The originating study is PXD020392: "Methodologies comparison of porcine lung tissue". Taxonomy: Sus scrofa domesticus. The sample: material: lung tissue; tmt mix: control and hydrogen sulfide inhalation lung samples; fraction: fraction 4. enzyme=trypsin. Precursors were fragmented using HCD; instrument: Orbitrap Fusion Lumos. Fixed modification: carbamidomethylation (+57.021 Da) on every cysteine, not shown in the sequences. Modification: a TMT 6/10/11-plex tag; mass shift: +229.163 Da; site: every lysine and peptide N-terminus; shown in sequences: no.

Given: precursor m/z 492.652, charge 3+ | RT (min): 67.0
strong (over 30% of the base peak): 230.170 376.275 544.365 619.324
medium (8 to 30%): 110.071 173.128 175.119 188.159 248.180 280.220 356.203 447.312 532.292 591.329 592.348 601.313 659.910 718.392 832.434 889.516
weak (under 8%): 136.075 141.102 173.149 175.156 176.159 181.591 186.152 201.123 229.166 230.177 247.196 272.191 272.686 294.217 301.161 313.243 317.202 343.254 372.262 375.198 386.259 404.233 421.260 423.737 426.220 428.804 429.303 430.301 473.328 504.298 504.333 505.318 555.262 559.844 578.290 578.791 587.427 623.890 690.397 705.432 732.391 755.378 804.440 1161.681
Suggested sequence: KPSLSEK - 98%
Matched intensity: 31%
Precursor neutral mass: 1474.934 Da
Residues the ladder does not order: P2-S3
Matched peaks: intact tag at 230.170 | b1++ at 294.217 | y1+ at 376.275 | b3++ at 386.259 | y2+ at 505.318 | b1+ at 587.427 | y3+ at 592.348 | y4+ at 705.432 | y6+ at 889.516